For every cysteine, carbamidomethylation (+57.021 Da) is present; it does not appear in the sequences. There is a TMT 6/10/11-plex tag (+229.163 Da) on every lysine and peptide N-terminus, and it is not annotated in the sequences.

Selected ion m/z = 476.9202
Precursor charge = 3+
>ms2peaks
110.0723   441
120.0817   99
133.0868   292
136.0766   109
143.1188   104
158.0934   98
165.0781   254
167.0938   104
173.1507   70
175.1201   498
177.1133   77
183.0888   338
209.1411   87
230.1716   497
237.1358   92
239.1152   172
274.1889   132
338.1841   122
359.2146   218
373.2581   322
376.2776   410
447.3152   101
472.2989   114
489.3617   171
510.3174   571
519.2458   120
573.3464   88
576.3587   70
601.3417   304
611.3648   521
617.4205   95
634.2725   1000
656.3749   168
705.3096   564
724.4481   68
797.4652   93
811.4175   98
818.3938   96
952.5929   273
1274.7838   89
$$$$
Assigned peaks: y1 at 175.12 | y2 at 274.19 | y3 at 373.26 | y4 at 510.32 | y5 at 611.36 | y6 at 724.45 | b1 at 359.21 | b2 at 519.25 | b3 at 634.27 | b4 at 705.31 | b5 at 818.39 | y1-NH3 at 158.09 | internal-HV-CO at 209.14 | internal-HV at 237.14 | internal-TH at 239.12 | internal-THV at 338.18 | immonium H at 110.07 | intact tag at 230.17
Best hit: ECDAITHVVR (confidence 0.99)
Modified residues: only the fixed ones; Molecular formula: C57[13C]4H102N17[15N]O19S; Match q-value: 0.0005; Protein match: Ribosome-binding ATPase YchF (ychF, Q0K6G9); Order not fixed by the main ion series: none

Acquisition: The material is from Cupriavidus necator H16. Sample details: strain: H16; material: cells. Enzyme used for proteolysis: trypsin. Mass spectrometer used: Q Exactive. Peaks come from MaxQuant's processed lists, in which most multiply charged fragments are given as 1+.